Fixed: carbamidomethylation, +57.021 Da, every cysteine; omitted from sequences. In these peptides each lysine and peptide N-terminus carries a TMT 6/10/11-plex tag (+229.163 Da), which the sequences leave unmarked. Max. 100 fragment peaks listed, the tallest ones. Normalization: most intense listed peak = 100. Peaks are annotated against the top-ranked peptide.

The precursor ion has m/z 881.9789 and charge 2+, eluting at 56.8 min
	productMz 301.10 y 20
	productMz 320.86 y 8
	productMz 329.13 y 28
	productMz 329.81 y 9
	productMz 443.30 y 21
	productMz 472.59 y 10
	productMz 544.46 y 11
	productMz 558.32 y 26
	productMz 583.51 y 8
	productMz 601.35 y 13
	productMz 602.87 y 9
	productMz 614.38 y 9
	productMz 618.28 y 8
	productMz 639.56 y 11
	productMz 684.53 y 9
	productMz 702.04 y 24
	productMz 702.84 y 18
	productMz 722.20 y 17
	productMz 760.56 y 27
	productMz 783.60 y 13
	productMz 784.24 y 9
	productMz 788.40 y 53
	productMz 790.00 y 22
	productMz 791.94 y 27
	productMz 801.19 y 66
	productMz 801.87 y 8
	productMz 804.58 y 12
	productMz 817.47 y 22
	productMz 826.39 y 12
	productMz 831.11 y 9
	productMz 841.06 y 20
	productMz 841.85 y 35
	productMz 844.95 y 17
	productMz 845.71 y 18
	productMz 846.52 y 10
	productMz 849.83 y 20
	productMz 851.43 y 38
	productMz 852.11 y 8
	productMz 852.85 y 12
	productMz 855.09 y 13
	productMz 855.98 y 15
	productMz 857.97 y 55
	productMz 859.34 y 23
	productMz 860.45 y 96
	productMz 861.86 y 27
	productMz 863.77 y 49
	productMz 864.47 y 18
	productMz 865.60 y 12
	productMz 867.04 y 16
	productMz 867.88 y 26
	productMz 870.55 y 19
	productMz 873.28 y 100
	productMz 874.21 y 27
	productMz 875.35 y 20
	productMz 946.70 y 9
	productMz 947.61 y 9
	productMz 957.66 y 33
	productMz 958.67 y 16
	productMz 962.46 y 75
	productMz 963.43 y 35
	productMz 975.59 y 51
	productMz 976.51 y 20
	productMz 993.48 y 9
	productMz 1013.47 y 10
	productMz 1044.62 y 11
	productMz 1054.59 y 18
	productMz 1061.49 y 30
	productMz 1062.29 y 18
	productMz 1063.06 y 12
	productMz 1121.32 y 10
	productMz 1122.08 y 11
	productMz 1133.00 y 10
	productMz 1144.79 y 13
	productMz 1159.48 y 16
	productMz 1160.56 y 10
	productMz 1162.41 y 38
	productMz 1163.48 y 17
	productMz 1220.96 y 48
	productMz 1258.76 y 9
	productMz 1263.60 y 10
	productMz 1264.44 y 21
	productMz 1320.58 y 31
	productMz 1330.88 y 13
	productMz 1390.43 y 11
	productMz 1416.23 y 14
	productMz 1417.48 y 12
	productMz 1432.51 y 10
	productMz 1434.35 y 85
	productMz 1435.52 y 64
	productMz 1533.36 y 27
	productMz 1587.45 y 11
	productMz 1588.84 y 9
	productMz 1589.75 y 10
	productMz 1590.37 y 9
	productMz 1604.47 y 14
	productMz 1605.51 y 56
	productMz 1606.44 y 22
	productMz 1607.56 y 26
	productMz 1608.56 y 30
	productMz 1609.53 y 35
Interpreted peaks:
y(7) 788.40
y(9) +SS 962.46
y(10) +V 1061.49
y(11) +T 1162.41
y(12) +T 1263.60
y(13) +G 1320.58
y(14) +N 1434.35
b(1) +V 329.13
b(2) +N 443.30
b(4) +GT 601.35
b(6) +TV 801.19
b(8) +SS 975.59
b(10) +PS 1159.48
b(14) 1588.84
b(6)-NH3 784.24
a(1) 301.10
p-H2O²⁺ 873.28
y(9) isotope 963.43
b(8) isotope 976.51
y(10) isotope 1062.29
b(10) isotope 1160.56
y(11) isotope 1163.48
y(14) isotope 1435.52
b(14) isotope 1589.75
Best match: VNGTTVSSPSTSLQR
Chance of being right: 0.99
Modifications: only the fixed ones
Formula: C70[13C]4H128N21[15N]O27
Precursor mass error: +0.5 ppm
Backbone bonds with an ion: 9 of 14
Observed mass: 1761.943 Da

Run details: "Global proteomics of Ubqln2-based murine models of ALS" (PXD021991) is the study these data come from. The study covers Homo sapiens and Mus musculus. Urea lysis, reduction/alkylation, methanol-chloroform precipitation, LysC/trypsin digestion, TMT10-plex labelling, basic-pH reversed-phase fractionation (12 fractions), nanoLC C18 with SPS-MS3 on an Orbitrap Fusion. Recorded for this sample: material: hippocampus; tmt channels: Ubqln2 knockout and wild type littermates mixed; method: TMT10-plex SPS-MS3, Orbitrap Fusion; fraction: 3. Peptides were produced with trypsin as the protease. Fragmentation mode: CID. MS2 resolution: low (0.5 m/z tolerance).